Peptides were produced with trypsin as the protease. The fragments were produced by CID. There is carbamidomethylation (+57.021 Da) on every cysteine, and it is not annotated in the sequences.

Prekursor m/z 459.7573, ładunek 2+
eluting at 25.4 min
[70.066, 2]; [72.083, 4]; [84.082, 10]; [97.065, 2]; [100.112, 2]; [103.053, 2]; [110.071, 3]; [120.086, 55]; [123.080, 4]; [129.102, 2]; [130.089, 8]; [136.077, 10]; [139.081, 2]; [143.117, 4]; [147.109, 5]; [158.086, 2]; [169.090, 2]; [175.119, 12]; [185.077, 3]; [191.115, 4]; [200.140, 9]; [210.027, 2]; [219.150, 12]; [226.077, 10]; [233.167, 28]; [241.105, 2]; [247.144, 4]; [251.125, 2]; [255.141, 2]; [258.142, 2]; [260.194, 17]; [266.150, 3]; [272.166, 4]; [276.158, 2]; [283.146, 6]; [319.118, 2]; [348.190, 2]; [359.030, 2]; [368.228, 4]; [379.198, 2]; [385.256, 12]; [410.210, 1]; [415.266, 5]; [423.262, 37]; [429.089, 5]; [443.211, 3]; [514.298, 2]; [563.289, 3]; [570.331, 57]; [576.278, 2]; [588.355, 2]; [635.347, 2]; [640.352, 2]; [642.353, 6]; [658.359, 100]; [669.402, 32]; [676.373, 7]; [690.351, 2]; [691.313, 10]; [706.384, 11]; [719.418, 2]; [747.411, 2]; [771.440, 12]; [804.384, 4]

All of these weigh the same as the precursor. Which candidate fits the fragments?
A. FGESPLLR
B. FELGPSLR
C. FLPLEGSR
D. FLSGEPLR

It's D: FLSGEPLR. For the b and y ions, the match counts are 2 for A, 2 for B, 3 for C and 6 for D.

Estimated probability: 0.98
Explained peaks: 70.066 -> imm(P), 175.119 -> y1, 233.167 -> a2, 348.190 -> b3, 368.228 -> y3-NH3, 385.256 -> y3, 514.298 -> y4, 640.352 -> y6-H2O, 658.359 -> y6, 771.440 -> y7